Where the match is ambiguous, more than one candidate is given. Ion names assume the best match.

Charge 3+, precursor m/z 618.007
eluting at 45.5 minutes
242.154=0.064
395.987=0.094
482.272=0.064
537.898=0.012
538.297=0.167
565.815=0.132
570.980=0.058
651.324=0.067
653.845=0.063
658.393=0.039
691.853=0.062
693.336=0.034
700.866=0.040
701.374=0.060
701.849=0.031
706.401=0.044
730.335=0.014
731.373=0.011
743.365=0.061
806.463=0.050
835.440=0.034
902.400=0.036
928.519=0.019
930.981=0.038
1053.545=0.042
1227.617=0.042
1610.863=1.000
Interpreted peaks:
y5 658.393
y11(2+) 651.324
y12(2+) 700.866
y14 1610.863
b3 242.154
y10-17 1227.617
y12-18(2+) 691.853
y12(2+) M+1 701.374
Matches:
- AAVPLVGDAREDWAILR (prob. 0.90)
Elemental formula: C83H134N24O24; Theoretical neutral mass: 1851.0003 Da; Matched intensity: 58%; Backbone bonds with an ion: 4 of 16; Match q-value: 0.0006; Order not shown by the fragments: A1-V3, P4-L5, G7-D12, W13-R17

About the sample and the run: The sample was prepared from Chlamydomonas reinhardtii. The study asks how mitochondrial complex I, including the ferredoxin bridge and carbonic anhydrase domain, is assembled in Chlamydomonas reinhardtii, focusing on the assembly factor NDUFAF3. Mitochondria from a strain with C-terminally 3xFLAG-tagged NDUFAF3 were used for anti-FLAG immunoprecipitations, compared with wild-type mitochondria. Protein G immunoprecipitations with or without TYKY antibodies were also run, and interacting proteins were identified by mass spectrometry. Sample details: material: purified mitochondria; extract: immunoprecipitation eluate. Protease used: trypsin. Instrument: Q Exactive.